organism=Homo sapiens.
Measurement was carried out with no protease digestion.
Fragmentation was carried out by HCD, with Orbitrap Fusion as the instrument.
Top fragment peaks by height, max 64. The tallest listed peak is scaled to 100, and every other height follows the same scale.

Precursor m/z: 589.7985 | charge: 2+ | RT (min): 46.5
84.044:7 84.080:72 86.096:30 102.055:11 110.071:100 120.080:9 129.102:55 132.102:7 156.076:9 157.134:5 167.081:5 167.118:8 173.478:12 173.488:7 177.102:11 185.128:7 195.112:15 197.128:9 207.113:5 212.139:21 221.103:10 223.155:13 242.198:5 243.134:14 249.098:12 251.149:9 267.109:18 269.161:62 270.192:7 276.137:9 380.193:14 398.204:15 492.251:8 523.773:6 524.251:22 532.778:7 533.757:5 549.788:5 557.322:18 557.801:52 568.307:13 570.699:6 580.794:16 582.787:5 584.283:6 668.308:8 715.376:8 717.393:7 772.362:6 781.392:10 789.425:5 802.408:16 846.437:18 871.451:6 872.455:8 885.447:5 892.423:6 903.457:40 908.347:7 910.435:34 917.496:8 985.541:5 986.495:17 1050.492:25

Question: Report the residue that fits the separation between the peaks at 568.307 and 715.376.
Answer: Here the gap is 147.069, a match for phenylalanine (F) with its residue mass of 147.068.

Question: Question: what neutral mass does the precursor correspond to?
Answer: Applying (m/z − 1.00728) × 2 yields 1177.582 Da.

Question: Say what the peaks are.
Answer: y1 (132.102), y2 (269.161), y3 (398.204), y5 (568.307), y6 (715.376), y7 (802.408), y8 (903.457), y9 (1050.492), b2 (276.137), b6 (668.308), b7 (781.392), b8 (910.435), b9 2+ (524.251), y2-H2O (251.149), y3-H2O (380.193), y8-H2O (885.447), y9-CH4SO (986.495), b2-CH4SO (212.139), b7-CH4SO (717.393), b8-CH4SO (846.437), b8-H2O (892.423), parent-CH4SO 2+ (557.801), parent-H2O 2+ (580.794), int(IE) (243.134), int(EH-H2O) (249.098), int(EH) (267.109), immonium E-H2O (84.044), immonium K-NH3 (84.080), immonium L/I (86.096), immonium E (102.055), immonium H (110.071), immonium F (120.080)

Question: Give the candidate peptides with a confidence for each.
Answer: KM(+15.99)TSFGIEHI
Conf.: very high
Close rivals: none

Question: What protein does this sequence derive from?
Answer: Serine/threonine-protein kinase WNK3 (WNK3, Q9BYP7), residues 1349 to 1358.